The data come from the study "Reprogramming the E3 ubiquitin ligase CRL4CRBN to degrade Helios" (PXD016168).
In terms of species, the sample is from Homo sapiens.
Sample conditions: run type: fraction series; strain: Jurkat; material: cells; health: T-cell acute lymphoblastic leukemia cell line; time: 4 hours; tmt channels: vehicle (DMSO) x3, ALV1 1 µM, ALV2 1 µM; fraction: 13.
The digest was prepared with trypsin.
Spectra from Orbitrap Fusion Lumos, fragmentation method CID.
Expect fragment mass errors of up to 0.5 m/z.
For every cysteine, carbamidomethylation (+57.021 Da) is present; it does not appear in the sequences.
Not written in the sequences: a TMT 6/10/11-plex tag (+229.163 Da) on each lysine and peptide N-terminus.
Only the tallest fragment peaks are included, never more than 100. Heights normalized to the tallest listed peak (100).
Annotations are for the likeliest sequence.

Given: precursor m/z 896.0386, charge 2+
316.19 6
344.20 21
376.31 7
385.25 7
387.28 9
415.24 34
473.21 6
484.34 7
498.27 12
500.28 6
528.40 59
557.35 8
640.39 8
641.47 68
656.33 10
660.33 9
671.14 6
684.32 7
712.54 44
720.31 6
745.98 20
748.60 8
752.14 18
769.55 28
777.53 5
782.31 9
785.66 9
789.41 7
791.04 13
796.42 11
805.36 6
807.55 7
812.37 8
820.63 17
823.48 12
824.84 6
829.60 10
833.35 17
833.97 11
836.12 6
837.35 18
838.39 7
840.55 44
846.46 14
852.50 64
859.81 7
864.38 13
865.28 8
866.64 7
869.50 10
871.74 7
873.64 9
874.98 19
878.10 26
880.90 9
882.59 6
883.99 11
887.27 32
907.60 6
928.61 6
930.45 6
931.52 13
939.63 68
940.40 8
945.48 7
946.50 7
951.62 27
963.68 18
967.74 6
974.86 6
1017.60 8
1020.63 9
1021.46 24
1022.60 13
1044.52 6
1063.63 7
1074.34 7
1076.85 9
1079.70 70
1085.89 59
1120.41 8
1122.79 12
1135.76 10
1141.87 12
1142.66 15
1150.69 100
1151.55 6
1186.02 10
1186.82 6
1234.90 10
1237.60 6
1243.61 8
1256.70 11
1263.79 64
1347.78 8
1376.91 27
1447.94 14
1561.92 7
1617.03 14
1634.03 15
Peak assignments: a1 (316.19), b1 (344.20), y3 or a2 (387.28), b2 (415.24), a3 (500.28), b3 (528.40), y5 (557.35), b4 (641.47), y6 (656.33), b5 (712.54), b6 (769.55), b7-NH3 (823.48), b7 (840.55), y8 (852.50), parent-H2O 2+ (887.27), b8 (939.63), y9 (951.62), y10 (1022.60), y11 (1079.70), b10 (1135.76), y12 (1150.69), y12 M+1 (1151.55), b11 (1234.90), y13 (1263.79), b12 (1347.78), y14 (1376.91), y15 (1447.94), b15 (1617.03)
Peptide: NALLAGAVPVVLGPDR (99%)
Monoisotopic mass: 1790.0617 Da
Share of listed intensity explained: 54%
Cleavages seen: 12 of 15
Protein match: Alpha-(1,3)-fucosyltransferase 4 (FUT4, P22083)
Location: 429-444